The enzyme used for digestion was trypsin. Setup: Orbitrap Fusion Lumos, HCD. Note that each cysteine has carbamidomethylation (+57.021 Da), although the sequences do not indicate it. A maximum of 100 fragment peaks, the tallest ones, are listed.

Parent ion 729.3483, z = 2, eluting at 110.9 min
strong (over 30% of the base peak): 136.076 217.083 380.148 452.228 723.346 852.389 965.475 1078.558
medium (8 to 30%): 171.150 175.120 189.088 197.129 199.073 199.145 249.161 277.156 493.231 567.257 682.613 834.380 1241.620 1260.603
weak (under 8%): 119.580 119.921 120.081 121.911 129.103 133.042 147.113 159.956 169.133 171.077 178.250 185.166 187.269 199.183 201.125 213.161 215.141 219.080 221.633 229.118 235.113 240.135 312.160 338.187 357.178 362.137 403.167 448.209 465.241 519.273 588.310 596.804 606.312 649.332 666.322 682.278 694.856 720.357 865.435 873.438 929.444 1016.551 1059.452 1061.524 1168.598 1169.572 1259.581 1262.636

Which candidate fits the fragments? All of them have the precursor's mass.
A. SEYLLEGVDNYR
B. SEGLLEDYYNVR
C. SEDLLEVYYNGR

Answer: A
b and y ions that find a matching peak: 14 for A, 3 for B and 3 for C.

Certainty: very strong
Assignments: Imm-Y at 136.076; y1+ at 175.120; a2+ at 189.088; b2-H2O+ at 199.073; b2+ at 217.083; int(YL-CO) at 249.161; int(YL) at 277.156; y2+ at 338.187; b3-H2O+ at 362.137; b3+ at 380.148; y3+ at 452.228; b4+ at 493.231; y4+ at 567.257; b5-H2O+ at 588.310; b5+ at 606.312; y5+ at 666.322; y6+ at 723.346; y7-H2O+ at 834.380; y7+ at 852.389; b8-H2O+ at 873.438; y8+ at 965.475; y9-NH3+ at 1061.524; y9+ at 1078.558; y10+ at 1241.620